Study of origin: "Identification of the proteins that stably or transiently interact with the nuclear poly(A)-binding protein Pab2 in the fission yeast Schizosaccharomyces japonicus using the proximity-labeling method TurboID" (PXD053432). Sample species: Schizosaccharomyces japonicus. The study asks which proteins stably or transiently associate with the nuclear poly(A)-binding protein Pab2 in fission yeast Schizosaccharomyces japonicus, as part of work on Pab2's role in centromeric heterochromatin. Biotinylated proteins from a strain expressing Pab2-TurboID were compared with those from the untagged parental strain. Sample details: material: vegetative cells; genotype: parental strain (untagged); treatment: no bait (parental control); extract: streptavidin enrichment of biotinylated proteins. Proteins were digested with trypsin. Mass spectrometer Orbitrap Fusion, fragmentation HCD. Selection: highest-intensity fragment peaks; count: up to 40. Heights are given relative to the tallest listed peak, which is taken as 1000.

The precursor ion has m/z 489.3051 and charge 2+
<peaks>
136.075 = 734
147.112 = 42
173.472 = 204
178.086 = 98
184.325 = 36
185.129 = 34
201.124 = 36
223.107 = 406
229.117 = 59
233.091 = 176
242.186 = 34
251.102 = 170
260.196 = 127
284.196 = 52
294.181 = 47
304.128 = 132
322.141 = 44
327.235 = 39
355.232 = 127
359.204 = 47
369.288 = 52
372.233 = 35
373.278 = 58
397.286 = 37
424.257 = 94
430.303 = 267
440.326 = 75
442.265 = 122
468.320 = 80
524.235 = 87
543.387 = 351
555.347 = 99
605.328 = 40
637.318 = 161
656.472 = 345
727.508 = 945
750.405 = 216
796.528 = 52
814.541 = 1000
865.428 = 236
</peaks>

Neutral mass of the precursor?
976.596 Da, where the mass equals 2 times (m/z − 1.00728).

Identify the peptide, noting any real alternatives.
YSALLGILK [secure, 99%]

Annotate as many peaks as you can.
{"y1+ +K": 147.112, "y2+ +L": 260.196, "y3+ +I": 373.278, "y4+ +G": 430.303, "y5+ +L": 543.387, "y6+ +L": 656.472, "y7+ +A": 727.508, "y8+ +S": 814.541, "b2+ +YS": 251.102, "b3+ +A": 322.141, "b6+ +LLG": 605.328, "y2-H2O+": 242.186, "y8-H2O+": 796.528, "b2-H2O+": 233.091, "b3-H2O+": 304.128, "a2+": 223.107, "int(AL)": 185.129, "int(LLG)": 284.196, "int(ALLG)": 355.232, "immonium Y": 136.075}

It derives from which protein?
Acetyl-CoA/biotin carboxylase (cut6, B6K3W9), residues 830 to 838.

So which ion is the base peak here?
The ion observed at m/z 814.541 is y8+. It represents the last 8 residues (SALLGILK), charge 1+.

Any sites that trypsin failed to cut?
Missed sites: 0.